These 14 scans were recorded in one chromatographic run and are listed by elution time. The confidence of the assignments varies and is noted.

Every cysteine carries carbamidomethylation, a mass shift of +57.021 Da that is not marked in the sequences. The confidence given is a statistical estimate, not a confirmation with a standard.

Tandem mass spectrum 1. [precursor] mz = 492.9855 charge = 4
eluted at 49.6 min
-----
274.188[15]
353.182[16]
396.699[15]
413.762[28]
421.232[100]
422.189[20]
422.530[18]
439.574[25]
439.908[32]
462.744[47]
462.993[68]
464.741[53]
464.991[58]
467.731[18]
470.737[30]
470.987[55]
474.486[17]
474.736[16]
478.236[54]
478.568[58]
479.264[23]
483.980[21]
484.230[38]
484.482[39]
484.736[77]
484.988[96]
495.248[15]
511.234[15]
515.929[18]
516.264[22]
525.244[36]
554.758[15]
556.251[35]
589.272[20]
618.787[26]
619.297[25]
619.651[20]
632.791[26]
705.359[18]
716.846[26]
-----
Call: IHIDPESQDCSPATSRR
Conf.: 0.90
Next best: none in contention
Fragment ions: {"y8^2": 467.731, "y9^2": 525.244, "y10^2": 589.272, "y11^2": 632.791, "b4": 479.264, "b6": 705.359, "b6^2": 353.182, "b7^2": 396.699}

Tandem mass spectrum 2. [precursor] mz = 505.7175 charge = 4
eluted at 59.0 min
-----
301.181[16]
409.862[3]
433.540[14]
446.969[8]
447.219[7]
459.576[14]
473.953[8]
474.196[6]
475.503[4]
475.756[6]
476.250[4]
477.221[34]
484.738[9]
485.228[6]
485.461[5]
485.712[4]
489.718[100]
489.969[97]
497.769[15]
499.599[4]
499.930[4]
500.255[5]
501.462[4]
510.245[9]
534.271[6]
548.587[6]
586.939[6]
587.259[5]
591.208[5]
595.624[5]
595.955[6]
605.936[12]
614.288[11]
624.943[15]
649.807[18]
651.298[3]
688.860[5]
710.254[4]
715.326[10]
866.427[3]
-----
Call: M[Oxidation]GGDDVMACVHDDNGRVR
Conf.: 0.98
Next best: none in contention
Fragment ions: {"y5^2": 301.181, "y8^2": 484.738, "y9^2": 534.271, "y10^2": 614.288, "y10^3": 409.862, "y11^2": 649.807, "y11^3": 433.540, "y12^2": 715.326, "y12^3": 477.221, "y13^3": 510.245, "y14^3": 548.587, "y16^3": 605.936, "y17^3": 624.943, "b6": 591.208, "b13^2": 710.254, "prec-CH4SO^4": 489.718, "prec-NH3^4": 501.462, "prec-CH4SO^4 iso1": 489.969}

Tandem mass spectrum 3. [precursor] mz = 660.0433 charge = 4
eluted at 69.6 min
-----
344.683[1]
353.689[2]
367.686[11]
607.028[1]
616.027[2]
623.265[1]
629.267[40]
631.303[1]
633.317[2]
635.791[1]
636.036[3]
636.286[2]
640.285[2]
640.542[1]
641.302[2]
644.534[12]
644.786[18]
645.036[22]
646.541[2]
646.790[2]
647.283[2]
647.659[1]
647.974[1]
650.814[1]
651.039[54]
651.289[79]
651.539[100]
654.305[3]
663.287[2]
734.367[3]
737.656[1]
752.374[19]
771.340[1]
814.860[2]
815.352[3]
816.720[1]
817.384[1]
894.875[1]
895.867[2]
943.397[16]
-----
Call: HFAPPTTPCSTDVCDSDYAPSRR
Conf.: 0.60
Next best: something unlisted [0.40]
Fragment ions: {"y13^2": 771.340, "y14^2": 814.860, "y15^2": 894.875, "y16^2": 943.397, "y16^3": 629.267, "b7": 752.374, "y11-H2O^2": 654.305, "b6-H2O": 633.317, "b7-H2O": 734.367, "b7-H2O^2": 367.686}

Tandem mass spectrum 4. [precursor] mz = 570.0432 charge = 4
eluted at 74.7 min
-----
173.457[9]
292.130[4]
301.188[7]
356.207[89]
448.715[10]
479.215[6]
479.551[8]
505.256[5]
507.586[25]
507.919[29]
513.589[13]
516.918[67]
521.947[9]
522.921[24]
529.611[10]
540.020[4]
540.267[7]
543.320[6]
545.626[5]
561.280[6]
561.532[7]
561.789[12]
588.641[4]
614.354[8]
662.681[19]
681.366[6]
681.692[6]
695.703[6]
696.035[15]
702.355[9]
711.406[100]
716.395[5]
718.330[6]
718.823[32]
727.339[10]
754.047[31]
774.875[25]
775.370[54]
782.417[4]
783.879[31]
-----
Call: QYPGRPYPHQDNIPALEPGK
Conf.: 0.90
Next best: none in contention
Fragment ions: {"y3": 301.188, "y5": 543.320, "y6": 614.354, "y7": 711.406, "y7^2": 356.207, "y18^3": 662.681, "b2": 292.130, "b12^2": 727.339, "b13^2": 783.879, "b13^3": 522.921, "b12-H2O^2": 718.330, "b12-NH3^2": 718.823, "b13-H2O^2": 774.875, "b13-NH3^2": 775.370}

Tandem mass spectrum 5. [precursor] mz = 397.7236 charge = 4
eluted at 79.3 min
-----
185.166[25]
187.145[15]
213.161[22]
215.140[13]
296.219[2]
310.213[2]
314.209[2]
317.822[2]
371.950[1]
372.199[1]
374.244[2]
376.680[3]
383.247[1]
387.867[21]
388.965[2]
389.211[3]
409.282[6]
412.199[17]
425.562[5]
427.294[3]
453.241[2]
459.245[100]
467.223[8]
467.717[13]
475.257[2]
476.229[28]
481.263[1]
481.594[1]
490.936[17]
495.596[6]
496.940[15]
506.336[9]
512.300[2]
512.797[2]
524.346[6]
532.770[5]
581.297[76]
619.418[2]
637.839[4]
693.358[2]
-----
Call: VLTLPLQAHHAMEK
Conf.: 0.99
Next best: none in contention
Fragment ions: {"y6^2": 376.680, "y7^2": 412.199, "y8^2": 476.229, "y8^3": 317.822, "y9^2": 532.770, "y10^2": 581.297, "y10^3": 387.867, "y11^2": 637.839, "y11^3": 425.562, "y12^3": 459.245, "y13^3": 496.940, "b2": 213.161, "b3": 314.209, "b4": 427.294, "b5": 524.346, "b13^3": 481.263, "y8-H2O^2": 467.223, "y8-NH3^2": 467.717, "b4-H2O": 409.282, "b5-H2O": 506.336, "b6-H2O": 619.418, "a2": 185.166, "internal LT-CO": 187.145, "internal LT": 215.140, "b13^3 iso1": 481.594}

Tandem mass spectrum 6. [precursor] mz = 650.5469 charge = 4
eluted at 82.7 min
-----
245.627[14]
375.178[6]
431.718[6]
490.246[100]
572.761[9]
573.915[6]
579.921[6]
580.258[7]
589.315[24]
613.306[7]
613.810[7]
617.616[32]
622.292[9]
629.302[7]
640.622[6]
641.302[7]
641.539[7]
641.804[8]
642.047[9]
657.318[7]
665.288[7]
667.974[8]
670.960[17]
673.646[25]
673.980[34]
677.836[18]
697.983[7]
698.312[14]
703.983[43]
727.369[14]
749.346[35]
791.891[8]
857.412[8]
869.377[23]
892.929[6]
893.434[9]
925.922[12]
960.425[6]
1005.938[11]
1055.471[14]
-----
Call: AQRCPPNEHSCLGTELCVPMSR
Conf.: 0.60
Next best: something unlisted [0.40]
Fragment ions: {"y4": 490.246, "y4^2": 245.627, "y5": 589.315, "y6": 749.346, "y6^2": 375.178, "y7^2": 431.718, "b15^2": 869.377, "b15^3": 579.921, "b16^2": 925.922, "b16^3": 617.616, "b17^2": 1005.938, "b17^3": 670.960, "b18^2": 1055.471, "b18^3": 703.983, "b10-H2O^2": 580.258}

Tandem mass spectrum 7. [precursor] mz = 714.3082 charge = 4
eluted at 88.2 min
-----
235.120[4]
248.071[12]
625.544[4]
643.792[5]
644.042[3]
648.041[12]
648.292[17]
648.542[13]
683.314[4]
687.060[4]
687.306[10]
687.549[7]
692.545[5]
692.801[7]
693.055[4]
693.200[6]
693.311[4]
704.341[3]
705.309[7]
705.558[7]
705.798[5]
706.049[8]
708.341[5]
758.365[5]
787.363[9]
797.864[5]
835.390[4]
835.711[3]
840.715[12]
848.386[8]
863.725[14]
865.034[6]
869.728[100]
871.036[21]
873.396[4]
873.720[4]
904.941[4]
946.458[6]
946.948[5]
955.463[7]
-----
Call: SCSCSEPHTLTGGLCFSNTGNFHQR
Conf.: 0.90
Next best: none in contention
Fragment ions: {"y6": 758.365, "y14^2": 797.864, "y15^2": 848.386, "y16^2": 904.941, "y17^2": 955.463, "y21^3": 787.363, "y22^3": 840.715, "y23^3": 869.728, "b2": 248.071, "y17-H2O^2": 946.458, "y17-NH3^2": 946.948, "b6-H2O": 693.200, "internal PH": 235.120}

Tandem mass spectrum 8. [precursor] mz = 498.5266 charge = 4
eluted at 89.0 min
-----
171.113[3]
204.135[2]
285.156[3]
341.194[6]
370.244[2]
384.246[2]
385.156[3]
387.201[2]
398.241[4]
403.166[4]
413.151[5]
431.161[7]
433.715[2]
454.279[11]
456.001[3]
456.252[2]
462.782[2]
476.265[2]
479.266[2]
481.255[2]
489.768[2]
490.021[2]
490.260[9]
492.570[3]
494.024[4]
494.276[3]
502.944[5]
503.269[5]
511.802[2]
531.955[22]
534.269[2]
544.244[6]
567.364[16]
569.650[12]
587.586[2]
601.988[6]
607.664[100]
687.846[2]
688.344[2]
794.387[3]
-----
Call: GLNISAVRLPREPSNPDR
Conf.: 0.90
Next best: none in contention
Fragment ions: {"y3": 387.201, "y9^2": 534.269, "y12^3": 479.266, "y13^3": 502.944, "y14^3": 531.955, "y15^3": 569.650, "y16^3": 607.664, "y16^4": 456.001, "b2": 171.113, "b3": 285.156, "b4": 398.241, "b9^2": 462.782, "a4": 370.244, "prec-H2O^4": 494.024, "y16^4 iso1": 456.252, "prec-H2O^4 iso1": 494.276}

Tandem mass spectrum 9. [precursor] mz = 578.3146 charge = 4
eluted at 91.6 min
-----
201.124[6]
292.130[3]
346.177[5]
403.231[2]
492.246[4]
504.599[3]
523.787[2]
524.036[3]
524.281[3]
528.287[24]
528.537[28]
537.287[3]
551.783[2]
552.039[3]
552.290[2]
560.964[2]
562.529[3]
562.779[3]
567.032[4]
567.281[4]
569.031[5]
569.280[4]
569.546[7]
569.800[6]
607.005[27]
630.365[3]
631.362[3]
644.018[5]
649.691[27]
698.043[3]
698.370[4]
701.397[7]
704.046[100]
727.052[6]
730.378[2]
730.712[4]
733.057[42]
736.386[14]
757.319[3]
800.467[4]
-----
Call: LSYQSSNLRPNLHVANIVER
Conf.: 0.90
Next best: none in contention
Fragment ions: {"y3": 403.231, "y5": 630.365, "y6": 701.397, "y7": 800.467, "y11^2": 631.362, "y16^3": 607.005, "y17^3": 649.691, "y18^3": 704.046, "y18^4": 528.287, "y19^3": 733.057, "b2": 201.124, "b4": 492.246, "b14^3": 537.287, "b15^3": 560.964, "b3-H2O": 346.177, "internal YQ": 292.130, "y18^4 iso1": 528.537}

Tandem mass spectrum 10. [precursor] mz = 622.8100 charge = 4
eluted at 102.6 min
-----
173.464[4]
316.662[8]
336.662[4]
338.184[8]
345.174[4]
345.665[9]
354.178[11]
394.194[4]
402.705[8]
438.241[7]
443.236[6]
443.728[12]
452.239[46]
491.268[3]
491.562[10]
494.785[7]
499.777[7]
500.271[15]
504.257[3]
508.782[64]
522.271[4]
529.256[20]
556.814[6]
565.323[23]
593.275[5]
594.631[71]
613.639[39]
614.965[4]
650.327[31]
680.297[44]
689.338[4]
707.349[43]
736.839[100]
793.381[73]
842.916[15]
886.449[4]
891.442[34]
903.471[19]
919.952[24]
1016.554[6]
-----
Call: SHLPSQGPVIIDCRPFMEYNK
Conf.: 0.90
Next best: none in contention
Fragment ions: {"y10^2": 680.297, "y11^2": 736.839, "y11^3": 491.562, "y12^2": 793.381, "y12^3": 529.256, "y13^2": 842.916, "y14^2": 891.442, "y14^3": 594.631, "y15^2": 919.952, "y15^3": 613.639, "b3": 338.184, "b5": 522.271, "b6": 650.327, "b7": 707.349, "b7^2": 354.178, "b8^2": 402.705, "b9": 903.471, "b9^2": 452.239, "b10": 1016.554, "b10^2": 508.782, "b11^2": 565.323, "b5-H2O": 504.257, "b6-H2O^2": 316.662, "b7-H2O": 689.338, "b7-H2O^2": 345.174, "b7-NH3^2": 345.665, "b8-NH3^2": 394.194, "b9-NH3": 886.449, "b9-H2O^2": 443.236, "b9-NH3^2": 443.728, "b10-H2O^2": 499.777, "b10-NH3^2": 500.271, "b11-NH3^2": 556.814}

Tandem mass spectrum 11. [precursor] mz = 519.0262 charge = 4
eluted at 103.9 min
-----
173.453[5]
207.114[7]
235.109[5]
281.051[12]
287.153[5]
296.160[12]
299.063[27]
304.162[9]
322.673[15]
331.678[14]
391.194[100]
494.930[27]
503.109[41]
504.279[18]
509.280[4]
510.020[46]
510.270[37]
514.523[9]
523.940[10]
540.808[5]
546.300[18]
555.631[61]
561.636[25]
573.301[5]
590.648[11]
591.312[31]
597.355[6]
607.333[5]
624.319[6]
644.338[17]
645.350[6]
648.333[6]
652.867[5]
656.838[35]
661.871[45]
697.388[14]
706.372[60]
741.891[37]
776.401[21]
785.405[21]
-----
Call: LAETDRHTFLAGVASLSER
Conf.: 0.90
Next best: none in contention
Fragment ions: {"y2": 304.162, "y3": 391.194, "y4": 504.279, "y5": 591.312, "y5^2": 296.160, "y6^2": 331.678, "b12^2": 656.838, "b13^2": 706.372, "b14^2": 741.891, "b14^3": 494.930, "b15^2": 785.405, "b15^3": 523.940, "b16^3": 561.636, "b17^3": 590.648, "y5-H2O": 573.301, "y5-H2O^2": 287.153, "y6-H2O": 644.338, "y6-H2O^2": 322.673, "b15-H2O^2": 776.401, "prec-H2O^4": 514.523}

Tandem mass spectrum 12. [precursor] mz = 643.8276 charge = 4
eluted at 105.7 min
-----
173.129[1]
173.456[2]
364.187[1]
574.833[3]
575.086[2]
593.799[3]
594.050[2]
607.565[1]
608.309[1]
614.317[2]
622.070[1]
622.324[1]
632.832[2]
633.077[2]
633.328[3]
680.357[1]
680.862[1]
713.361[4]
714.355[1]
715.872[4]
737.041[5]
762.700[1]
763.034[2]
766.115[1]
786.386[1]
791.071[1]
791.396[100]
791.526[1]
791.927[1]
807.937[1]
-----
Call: TVYAGEHAEAIASREQEVLQGWK
Conf.: 0.90
Next best: none in contention
Fragment ions: {"y11^2": 680.357, "y12^2": 715.872, "y14^2": 807.937, "y19^3": 713.361, "y20^3": 737.041, "y21^3": 791.396, "y21^4": 593.799, "b3": 364.187, "a2": 173.129, "y21^4 iso1": 594.050, "y11^2 iso1": 680.862}

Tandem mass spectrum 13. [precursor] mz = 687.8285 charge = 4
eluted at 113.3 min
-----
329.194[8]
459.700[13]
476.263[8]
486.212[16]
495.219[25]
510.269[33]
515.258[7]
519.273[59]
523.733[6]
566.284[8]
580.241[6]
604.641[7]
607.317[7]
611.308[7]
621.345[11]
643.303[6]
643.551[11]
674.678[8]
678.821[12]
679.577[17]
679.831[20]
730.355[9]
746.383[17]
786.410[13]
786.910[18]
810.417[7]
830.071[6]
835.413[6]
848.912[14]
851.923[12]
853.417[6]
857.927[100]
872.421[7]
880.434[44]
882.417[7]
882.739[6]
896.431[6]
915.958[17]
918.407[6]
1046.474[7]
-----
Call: TRSGSGDEQAGMNSEPHYLGILCIR
Conf.: 0.60
Next best: something unlisted [0.40]
Fragment ions: {"y10^2": 621.345, "y13^2": 786.410, "y14^2": 851.923, "y15^2": 880.434, "y16^2": 915.958, "b9": 918.407, "b9^2": 459.700, "b10^2": 495.219, "b11^2": 523.733, "y5-NH3^2": 329.194, "b10-H2O^2": 486.212, "b12-H2O^2": 580.241, "y13^2 iso1": 786.910}

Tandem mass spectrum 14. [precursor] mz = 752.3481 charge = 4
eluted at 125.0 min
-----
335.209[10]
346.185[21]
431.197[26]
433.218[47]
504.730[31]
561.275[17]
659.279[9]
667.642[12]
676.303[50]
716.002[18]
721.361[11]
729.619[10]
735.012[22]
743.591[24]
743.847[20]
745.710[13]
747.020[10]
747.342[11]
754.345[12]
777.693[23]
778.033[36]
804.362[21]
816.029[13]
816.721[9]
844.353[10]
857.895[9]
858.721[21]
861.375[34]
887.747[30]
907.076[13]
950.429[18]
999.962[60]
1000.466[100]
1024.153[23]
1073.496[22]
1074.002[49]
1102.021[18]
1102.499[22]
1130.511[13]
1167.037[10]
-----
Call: YEHASFLPSCSPHSIWVFGGADQSGNR
Conf.: 0.90
Next best: none in contention
Fragment ions: {"y3": 346.185, "y4": 433.218, "y5": 561.275, "y6": 676.303, "y7": 747.342, "y8": 804.362, "y9": 861.375, "y9^2": 431.197, "y10^2": 504.730, "b16^2": 950.429, "b17^2": 999.962, "b18^2": 1073.496, "b18^3": 716.002, "b19^2": 1102.021, "b19^3": 735.012, "b20^2": 1130.511, "b21^3": 777.693, "b22^3": 816.029, "b23^3": 858.721, "b24^3": 887.747, "y6-NH3": 659.279, "y9-NH3": 844.353, "b21^3 iso1": 778.033, "b17^2 iso1": 1000.466, "b18^2 iso1": 1074.002}

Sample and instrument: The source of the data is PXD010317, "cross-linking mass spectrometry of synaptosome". The sample comes from Mus musculus. Synaptosomes/microsomes isolated by sucrose-gradient centrifugation, cross-linked with 1 mM DSSO, reduced, alkylated, Lys-C/trypsin digested, SCX fractionated; C18 reversed-phase LC on Orbitrap with CID-MS2-MS3-ETD-MS2 acquisition. Experimental condition: run type: fraction series; strain: C57BL/6; material: cerebellum; extract: synaptosome fraction; treatment: DSSO cross-linking; fraction: SCX fraction 19. Peptides were generated by digestion with trypsin. Instrument used: LTQ Orbitrap Elite. Fragmentation used: CID.